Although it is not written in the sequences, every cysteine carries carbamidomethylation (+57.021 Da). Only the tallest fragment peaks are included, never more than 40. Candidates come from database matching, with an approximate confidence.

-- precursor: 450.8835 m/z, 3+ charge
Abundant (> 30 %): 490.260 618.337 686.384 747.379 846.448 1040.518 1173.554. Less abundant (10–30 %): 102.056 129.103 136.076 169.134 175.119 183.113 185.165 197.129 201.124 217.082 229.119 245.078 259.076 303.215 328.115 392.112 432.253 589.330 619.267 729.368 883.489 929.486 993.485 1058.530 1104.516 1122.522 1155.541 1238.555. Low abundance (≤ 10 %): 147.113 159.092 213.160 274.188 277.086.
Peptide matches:
#1 LDEM(ox)VEWERK - 0.99
PTMs: oxidation on M4; Monoisotopic mass: 1349.6286 Da; Share of listed intensity explained: 51%; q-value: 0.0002; Protein match: Sodium stibogluconate resistance protein (Tb07.27E10.660, Q57ZF5); Position in protein: 51-60; Precursor neutral mass: 1349.629 Da
Fragment ions:
ion	m/z
y1	147.113
y2	303.215
y3	432.253
y4	618.337
y5	747.379
y6	846.448
y7	993.485
y8	1122.522
b2	229.119
y1-18	129.103
y5-18	729.368
y7-64	929.486
y8-64	1058.530
y8-18	1104.516
y9-64	1173.554
a2	201.124
internal DEM(ox)	392.112
immonium E	102.056
immonium W	159.092

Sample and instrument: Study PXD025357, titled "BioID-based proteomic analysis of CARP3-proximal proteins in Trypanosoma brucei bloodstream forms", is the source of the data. The biological source of the sample is Trypanosoma brucei. Conditions of this sample: material: cells; time: bloodstream form. Digestion protease: trypsin. The instrument used was Q Exactive. Where isotope peaks gave a fragment's charge, it was converted to its singly charged m/z.